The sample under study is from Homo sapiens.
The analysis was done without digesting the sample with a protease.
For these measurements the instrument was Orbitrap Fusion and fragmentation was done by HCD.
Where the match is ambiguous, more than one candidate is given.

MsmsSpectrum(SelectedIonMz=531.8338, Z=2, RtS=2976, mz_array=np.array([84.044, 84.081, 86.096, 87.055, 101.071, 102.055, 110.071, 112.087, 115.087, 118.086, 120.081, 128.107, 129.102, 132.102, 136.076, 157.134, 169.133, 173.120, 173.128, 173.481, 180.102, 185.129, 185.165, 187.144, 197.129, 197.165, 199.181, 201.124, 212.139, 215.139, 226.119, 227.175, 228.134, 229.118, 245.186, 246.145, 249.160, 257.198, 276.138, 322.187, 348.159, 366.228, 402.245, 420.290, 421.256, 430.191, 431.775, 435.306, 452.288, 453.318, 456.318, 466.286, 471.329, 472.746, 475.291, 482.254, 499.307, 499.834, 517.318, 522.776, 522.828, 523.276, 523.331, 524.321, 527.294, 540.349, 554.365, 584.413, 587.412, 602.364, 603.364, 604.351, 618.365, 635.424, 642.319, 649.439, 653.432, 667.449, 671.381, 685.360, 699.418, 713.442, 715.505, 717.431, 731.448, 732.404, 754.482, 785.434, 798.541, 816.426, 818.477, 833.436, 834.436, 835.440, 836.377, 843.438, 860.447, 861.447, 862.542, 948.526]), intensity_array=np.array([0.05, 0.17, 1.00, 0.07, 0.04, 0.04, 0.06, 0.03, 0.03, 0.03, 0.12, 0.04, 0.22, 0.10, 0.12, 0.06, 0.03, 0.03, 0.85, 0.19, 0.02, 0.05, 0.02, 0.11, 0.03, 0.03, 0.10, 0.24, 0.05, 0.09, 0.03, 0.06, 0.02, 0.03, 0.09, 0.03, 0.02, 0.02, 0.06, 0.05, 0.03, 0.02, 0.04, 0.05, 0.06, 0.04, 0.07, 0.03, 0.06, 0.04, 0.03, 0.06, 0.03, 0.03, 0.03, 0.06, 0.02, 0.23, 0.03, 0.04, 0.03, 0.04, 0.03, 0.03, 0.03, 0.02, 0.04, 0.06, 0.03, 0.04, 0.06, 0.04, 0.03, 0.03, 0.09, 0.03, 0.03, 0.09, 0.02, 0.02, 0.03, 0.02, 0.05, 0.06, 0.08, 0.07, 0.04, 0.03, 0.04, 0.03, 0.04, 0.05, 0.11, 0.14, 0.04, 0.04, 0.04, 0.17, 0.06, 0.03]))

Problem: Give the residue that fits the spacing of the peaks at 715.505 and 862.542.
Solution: The step is 147.037; methionine (M) with oxidation has residue mass 147.035 and matches it.

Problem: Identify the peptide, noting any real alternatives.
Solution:
  SLM(ox)KKITLL [99%]

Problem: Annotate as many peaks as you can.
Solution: imm(K-NH3) at 84.081 | imm(L/I) at 86.096 | y1 at 132.102 | a2 at 173.128 | b2 at 201.124 | y2-H2O at 227.175 | y2 at 245.186 | b3 at 348.159 | y7++ at 431.775 | KITL internal at 456.318 | b8++ at 466.286 | KKIT internal at 471.329 | precursor-CH4SO++ at 499.834 | LM(ox)KK internal at 517.318 | precursor-H2O++ at 522.828 | precursor-H2O++ 13C at 523.331 | b5-CH4SO at 540.349 | y5 at 587.412 | b5 at 604.351 | b6-CH4SO at 653.432 | b6-H2O at 699.418 | y6 at 715.505 | b6 at 717.431 | b7-CH4SO at 754.482 | y7-CH4SO at 798.541 | b7 at 818.477 | y7 at 862.542

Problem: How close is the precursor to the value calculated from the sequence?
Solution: With a calculated m/z of 531.8332, the error comes to +1.1 ppm.

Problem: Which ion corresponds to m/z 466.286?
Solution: That peak, m/z 466.286, is b8++: the first 8 residues (SLMKKITL), charge 2+.